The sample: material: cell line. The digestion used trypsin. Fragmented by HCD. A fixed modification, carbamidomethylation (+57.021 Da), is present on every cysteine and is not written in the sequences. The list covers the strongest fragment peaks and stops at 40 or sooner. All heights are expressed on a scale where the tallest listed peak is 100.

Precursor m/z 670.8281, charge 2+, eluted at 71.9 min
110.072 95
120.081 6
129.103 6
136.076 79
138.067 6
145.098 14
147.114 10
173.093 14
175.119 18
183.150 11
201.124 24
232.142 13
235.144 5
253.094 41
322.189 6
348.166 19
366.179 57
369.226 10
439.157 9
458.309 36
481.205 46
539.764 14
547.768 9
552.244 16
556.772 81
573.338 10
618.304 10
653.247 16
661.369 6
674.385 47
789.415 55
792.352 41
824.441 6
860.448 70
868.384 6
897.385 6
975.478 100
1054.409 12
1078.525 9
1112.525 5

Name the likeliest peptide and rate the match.
DLHDAN(deam)TDLIGR
Chance of being right: 99%

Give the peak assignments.
m/z 175.119: y_1
m/z 232.142: y_2
m/z 458.309: y_4
m/z 573.338: y_5
m/z 674.385: y_6
m/z 789.415: y_7
m/z 860.448: y_8
m/z 975.478: y_9
m/z 1112.525: y_10
m/z 556.772: y_10^2
m/z 366.179: b_3
m/z 481.205: b_4
m/z 552.244: b_5
m/z 547.768: y_10-H2O^2
m/z 348.166: b_3-H2O
m/z 201.124: a_2
m/z 253.094: int(HD)
m/z 439.157: int(HDAN(deam))
m/z 110.072: H immonium

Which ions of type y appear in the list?
y1, y2, y4, y5, y6, y7, y8, y9 and y10.

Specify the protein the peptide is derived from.
Monocarboxylate transporter 1 (SLC16A1, P53985), residues 225 to 236.

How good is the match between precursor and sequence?
Since the calculated m/z is 670.8257, the error works out to +3.6 ppm.

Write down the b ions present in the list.
b3, b4 and b5.